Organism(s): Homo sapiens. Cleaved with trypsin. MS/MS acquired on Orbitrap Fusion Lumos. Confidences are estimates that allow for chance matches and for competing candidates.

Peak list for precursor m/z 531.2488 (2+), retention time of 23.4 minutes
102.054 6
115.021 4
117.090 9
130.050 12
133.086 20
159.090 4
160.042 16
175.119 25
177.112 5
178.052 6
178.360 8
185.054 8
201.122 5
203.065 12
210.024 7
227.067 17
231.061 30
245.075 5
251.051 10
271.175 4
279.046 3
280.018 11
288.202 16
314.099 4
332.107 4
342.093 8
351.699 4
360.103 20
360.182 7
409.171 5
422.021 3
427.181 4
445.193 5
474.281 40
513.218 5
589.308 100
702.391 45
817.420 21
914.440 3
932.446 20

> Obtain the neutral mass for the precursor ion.
By the relation M = (m/z − 1.00728) × 2, M is 1060.483 Da.

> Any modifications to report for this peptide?
Yes - acetylation on the N-terminus.

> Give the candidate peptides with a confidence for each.
(ac)-SDDIDWLR
Confidence: almost certain

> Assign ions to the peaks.
a1 (102.054), b1 (130.050), imm(W) (159.090), y1 (175.119), internal DD-CO (203.065), b2-H2O (227.067), internal DD (231.061), b2 (245.075), y2-NH3 (271.175), y2 (288.202), a3 (332.107), b3-H2O (342.093), y5++ (351.699), b3 (360.103), y3 (474.281), y4 (589.308), y5 (702.391), y6 (817.420), y7-H2O (914.440), y7 (932.446)